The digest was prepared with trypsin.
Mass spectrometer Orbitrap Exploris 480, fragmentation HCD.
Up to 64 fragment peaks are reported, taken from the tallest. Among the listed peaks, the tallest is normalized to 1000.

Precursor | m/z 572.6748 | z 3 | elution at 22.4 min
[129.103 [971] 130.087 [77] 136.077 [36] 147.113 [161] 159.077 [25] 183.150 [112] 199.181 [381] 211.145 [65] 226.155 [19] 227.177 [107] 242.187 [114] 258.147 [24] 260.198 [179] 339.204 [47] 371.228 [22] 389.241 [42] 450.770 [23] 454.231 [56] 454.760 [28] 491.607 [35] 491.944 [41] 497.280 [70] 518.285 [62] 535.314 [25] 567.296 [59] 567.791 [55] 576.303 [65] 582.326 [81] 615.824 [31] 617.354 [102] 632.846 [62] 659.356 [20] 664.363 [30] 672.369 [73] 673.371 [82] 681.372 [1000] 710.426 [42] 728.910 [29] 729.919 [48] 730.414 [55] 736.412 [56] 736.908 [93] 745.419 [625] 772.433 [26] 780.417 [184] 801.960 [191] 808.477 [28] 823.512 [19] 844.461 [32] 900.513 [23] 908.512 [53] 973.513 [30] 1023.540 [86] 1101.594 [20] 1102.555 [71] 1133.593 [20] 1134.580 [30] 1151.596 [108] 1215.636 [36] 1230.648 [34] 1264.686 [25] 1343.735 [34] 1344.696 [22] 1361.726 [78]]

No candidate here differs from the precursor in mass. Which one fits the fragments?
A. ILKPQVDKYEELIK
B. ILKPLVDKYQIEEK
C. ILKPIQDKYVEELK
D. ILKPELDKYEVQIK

Answer: C

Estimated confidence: 0.99
Annotation:
129.103: y1-H2O
130.087: y1-NH3
136.077: Y immonium
147.113: y1
183.150: internal PI-CO
199.181: a2
211.145: internal PI
226.155: internal KP
227.177: b2
242.187: y2-H2O
260.198: y2
339.204: internal PIQ
371.228: y3-H2O
389.241: y3
454.231: internal PIQD
454.760: y7++
497.280: y12+++
518.285: y4
567.296: y9-H2O++
567.791: y9-NH3++
576.303: y9++
582.326: internal PIQDK
617.354: y5
632.846: y10++
672.369: y11-H2O++
681.372: y11++
728.910: b12++
736.412: y12-H2O++
736.908: y12-NH3++
745.419: y12++
780.417: y6
801.960: y13++
908.512: y7
1023.540: y8
1133.593: y9-H2O
1134.580: y9-NH3
1151.596: y9
1264.686: y10
1343.735: y11-H2O
1361.726: y11